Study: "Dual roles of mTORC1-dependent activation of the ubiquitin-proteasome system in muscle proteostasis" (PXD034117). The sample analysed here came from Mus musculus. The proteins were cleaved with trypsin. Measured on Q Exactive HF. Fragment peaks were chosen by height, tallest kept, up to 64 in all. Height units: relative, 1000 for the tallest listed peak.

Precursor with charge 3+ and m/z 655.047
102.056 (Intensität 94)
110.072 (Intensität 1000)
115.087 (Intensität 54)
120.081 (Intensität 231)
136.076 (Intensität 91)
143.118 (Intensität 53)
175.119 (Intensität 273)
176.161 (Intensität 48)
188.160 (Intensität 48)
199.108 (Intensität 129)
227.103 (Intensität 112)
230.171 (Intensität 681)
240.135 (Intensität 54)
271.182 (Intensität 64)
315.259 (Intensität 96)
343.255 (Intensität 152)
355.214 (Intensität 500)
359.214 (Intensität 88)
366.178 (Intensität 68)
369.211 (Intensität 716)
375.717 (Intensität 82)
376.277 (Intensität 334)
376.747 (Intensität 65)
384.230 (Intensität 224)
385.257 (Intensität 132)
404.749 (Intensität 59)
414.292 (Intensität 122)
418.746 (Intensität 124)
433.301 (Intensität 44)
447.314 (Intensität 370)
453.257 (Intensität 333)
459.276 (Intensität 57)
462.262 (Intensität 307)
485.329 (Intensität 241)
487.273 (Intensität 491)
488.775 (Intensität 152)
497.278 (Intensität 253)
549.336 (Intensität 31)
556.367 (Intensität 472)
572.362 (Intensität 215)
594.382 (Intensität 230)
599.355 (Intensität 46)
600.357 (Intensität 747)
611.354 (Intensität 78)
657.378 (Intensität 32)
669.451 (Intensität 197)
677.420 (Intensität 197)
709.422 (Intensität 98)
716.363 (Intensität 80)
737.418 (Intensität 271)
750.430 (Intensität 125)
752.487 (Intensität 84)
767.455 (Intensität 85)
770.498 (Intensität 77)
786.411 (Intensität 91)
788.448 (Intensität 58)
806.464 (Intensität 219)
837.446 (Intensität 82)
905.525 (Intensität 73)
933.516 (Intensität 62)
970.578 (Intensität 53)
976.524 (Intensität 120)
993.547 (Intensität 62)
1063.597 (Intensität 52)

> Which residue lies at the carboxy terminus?
That is arginine (R).

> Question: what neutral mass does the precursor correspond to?
1962.119 Da, from (m/z − 1.00728) × 3.

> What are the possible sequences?
(tmt)-LAAALTAEPEPERPLR
Probability correct: 99%
Other candidates: none

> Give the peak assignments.
230.17 cleaved tag; 556.37 b4; 175.12 y1; 497.28 y8²⁺; 485.33 b3; 384.23 y6²⁺; 669.45 b5; 343.26 b1; 385.26 y3; 750.43 y6-NH3; 414.29 b2; 976.52 y8-NH3; 315.26 a1; 102.06 Imm-E; 767.46 y6; 752.49 b6-H2O; 375.72 y6-NH3²⁺; 770.50 b6; 271.18 y4²⁺; 993.55 y8; 970.58 b8

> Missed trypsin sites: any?
None.

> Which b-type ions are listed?
b1, b2, b3, b4, b5, b6 and b8.

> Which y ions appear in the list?
y1, y3, y4, y6 and y8.

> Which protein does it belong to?
Adenylyltransferase and sulfurtransferase MOCS3 (Mocs3, A2BDX3), residues 28 to 43.